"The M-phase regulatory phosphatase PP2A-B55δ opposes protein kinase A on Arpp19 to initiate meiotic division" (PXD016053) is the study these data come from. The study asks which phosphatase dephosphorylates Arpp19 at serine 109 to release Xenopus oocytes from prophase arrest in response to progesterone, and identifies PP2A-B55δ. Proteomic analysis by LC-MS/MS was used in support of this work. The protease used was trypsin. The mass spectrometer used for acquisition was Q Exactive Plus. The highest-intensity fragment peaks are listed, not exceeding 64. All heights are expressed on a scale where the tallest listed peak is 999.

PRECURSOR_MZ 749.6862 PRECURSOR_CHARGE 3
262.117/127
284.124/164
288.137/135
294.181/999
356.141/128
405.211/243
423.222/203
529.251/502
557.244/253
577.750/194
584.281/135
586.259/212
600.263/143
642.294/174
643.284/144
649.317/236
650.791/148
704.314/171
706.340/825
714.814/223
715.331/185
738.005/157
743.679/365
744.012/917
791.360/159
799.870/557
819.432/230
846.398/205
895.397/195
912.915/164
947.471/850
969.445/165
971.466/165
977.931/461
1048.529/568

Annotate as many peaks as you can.
mz,ion
294.18,y2
423.22,y3
649.32,y5
706.34,y6
819.43,y7
947.47,y9
1048.53,y10
971.47,y17++
557.24,b5
704.31,b6
600.26,b10++
650.79,b11++
714.81,b13++
799.87,b15++
912.92,b17++
405.21,y3-H2O
642.29,y12-NH3++
288.14,b3-H2O
791.36,b15-NH3++
529.25,a5
743.68,prec-H2O+++
744.01,prec-NH3+++
262.12,int. FN
284.12,int. GPE
356.14,int. PEE

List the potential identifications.
  ASFNHFDKDHTGALGPEEFK - 99%

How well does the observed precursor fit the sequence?
Expected m/z 749.6870; deviation -1.1 ppm.

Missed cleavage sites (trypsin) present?
1, namely after K8.

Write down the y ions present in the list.
y2, y3, y5, y6, y7, y9, y10 and y17.